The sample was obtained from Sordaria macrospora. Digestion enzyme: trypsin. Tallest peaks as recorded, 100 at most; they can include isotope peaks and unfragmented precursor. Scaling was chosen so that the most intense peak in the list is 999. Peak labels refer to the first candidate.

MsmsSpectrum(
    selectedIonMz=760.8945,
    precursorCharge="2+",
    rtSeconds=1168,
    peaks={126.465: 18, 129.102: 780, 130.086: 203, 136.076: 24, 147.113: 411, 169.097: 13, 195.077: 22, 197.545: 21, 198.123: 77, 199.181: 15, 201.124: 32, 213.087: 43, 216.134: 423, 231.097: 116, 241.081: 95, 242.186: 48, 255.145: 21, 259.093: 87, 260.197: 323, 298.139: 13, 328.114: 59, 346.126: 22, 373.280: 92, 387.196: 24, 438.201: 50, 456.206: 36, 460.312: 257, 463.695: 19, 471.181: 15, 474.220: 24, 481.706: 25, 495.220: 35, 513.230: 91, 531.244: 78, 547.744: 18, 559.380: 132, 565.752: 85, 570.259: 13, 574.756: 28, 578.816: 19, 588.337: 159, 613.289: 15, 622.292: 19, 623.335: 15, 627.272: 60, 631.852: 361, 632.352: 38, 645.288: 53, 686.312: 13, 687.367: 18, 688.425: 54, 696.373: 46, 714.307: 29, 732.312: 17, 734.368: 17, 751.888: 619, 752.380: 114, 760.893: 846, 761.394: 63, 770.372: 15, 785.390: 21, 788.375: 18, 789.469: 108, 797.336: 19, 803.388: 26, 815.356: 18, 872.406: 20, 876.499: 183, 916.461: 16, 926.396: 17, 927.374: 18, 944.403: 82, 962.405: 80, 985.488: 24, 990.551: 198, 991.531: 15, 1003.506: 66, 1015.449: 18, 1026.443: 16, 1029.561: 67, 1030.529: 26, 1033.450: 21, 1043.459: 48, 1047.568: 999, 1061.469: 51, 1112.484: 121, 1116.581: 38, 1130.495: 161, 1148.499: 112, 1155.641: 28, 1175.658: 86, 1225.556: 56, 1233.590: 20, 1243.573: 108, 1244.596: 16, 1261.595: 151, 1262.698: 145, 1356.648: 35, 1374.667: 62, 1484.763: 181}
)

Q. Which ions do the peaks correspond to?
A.
y1 +K	147.113
y2 +I	260.197
y3 +L	373.280
y4 +S	460.312
y5 +V	559.380
y6 +Q[+0.9840]	688.425
y7 +T	789.469
y8 +S	876.499
y9 +N	990.551
y10 +G	1047.568
y11 +K	1175.658
y11^2	588.337
y12 +S	1262.698
y12^2	631.852
y13^2 +E	696.373
b2 +EE	259.093
b3 +S	346.126
b4 +K	474.220
b5 +G	531.244
b6 +N	645.288
b7 +S	732.312
b9 +TQ[+0.9840]	962.405
b9^2	481.706
b10 +V	1061.469
b11 +S	1148.499
b11^2	574.756
b12 +L	1261.595
b13 +I	1374.667
y1-H2O	129.102
y1-NH3	130.086
y2-H2O	242.186
y10-H2O	1029.561
y10-NH3	1030.529
y12-NH3^2	623.335
y13-H2O^2	687.367
b2-H2O	241.081
b3-H2O	328.114
b4-H2O	456.206
b5-H2O	513.230
b6-H2O	627.272
b7-H2O	714.307
b8-H2O	815.356
b9-H2O	944.403
b10-H2O	1043.459
b11-H2O	1130.495
b11-H2O^2	565.752
b12-H2O	1243.573
b12-H2O^2	622.292
b13-H2O	1356.648
a2	231.097
a12	1233.590
precursor-H2O^2	751.888
precursor-NH3^2	752.380
precursor^2	760.893
int SK-H2O	198.123
int SL	201.124
int SK	216.134
int SKGN	387.196
y12^2 iso1	632.352
precursor^2 iso1	761.394

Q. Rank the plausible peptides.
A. EESKGNSTQ[+0.9840]VSLIK (confident)

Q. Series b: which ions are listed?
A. b2, b3, b4, b5, b6, b7, b9, b10, b11, b12 and b13.